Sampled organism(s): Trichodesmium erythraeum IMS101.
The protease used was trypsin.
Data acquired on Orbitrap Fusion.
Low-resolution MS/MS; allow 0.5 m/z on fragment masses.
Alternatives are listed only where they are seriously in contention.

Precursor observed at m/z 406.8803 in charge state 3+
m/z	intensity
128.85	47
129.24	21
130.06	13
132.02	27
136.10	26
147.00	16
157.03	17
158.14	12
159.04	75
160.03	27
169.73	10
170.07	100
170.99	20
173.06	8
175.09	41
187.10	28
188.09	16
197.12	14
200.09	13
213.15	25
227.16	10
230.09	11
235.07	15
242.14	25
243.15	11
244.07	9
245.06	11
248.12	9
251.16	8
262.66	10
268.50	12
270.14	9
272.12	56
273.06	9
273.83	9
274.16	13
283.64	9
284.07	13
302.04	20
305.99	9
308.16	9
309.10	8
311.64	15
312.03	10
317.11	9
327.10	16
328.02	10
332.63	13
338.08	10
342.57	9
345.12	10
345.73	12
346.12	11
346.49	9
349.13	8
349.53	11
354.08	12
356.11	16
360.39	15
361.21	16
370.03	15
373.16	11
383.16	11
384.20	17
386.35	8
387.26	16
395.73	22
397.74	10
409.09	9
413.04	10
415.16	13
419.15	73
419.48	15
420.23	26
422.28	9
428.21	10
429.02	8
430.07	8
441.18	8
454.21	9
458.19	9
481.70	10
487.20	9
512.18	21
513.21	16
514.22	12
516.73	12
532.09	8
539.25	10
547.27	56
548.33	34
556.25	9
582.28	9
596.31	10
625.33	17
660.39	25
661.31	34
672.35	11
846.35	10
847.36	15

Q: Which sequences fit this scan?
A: WADGELKFPR
Confidence: confident, 99%

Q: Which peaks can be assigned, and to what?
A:
- 175.09: y1
- 272.12: y2
- 419.15: y3
- 547.27: y4
- 660.39: y5
- 846.35: y7
- 516.73: y9 2+
- 373.16: b3
- 672.35: b6
- 157.03: y1-H2O
- 230.09: a2
- 345.12: a3 or y9 3+
- 159.04: imm. W